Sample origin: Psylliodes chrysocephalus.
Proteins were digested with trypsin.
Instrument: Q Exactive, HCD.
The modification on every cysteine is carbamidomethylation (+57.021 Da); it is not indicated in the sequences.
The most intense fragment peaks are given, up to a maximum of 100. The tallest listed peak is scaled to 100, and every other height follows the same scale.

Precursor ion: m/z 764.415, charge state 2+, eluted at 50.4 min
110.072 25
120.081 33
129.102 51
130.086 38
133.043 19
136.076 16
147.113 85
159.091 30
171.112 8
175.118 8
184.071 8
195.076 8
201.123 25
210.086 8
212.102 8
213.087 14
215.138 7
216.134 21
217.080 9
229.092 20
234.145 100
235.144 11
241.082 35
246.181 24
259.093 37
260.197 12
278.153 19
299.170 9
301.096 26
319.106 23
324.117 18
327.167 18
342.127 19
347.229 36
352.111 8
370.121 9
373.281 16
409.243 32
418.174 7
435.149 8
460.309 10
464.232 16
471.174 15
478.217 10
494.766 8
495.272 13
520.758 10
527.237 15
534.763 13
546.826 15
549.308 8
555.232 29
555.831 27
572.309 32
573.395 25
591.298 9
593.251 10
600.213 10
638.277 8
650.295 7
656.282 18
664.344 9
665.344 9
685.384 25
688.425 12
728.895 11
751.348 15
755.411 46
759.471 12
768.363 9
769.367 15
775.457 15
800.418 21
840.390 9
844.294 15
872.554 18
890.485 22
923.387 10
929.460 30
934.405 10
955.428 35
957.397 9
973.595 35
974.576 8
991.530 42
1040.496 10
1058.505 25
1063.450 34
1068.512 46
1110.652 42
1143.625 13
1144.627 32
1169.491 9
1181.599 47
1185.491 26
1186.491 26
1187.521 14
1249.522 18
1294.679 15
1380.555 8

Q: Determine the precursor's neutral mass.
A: From (m/z − 1.00728) × 2 we get 1526.815 Da.

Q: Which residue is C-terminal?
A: K (lysine).

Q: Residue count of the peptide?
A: It contains 14 residues.

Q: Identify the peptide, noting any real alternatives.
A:
#1 ASCVHTLADLLISK, secure, 99%

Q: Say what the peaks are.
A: y1 147.113, y2 234.145, y3 347.229, y4 460.309, y5 573.395, y6 688.425, y7 759.471, y8 872.554, y9 973.595, y10 1110.652, y10^2+ 555.831, y12^2+ 685.384, y13^2+ 728.895, b3 319.106, b4 418.174, b5 555.232, b6 656.282, b7 769.367, b8 840.390, b9 955.428, b9^2+ 478.217, b10 1068.512, b10^2+ 534.763, b11 1181.599, b11^2+ 591.298, b12 1294.679, y1-18 129.102, y1-17 130.086, y2-18 216.134, y10-18^2+ 546.826, b3-18 301.096, b6-18 638.277, b7-18 751.348, a5 527.237, precursor-18^2+ 755.411, internal IS 201.123, internal TL 215.138, H immonium 110.072, C(cam) immonium 133.043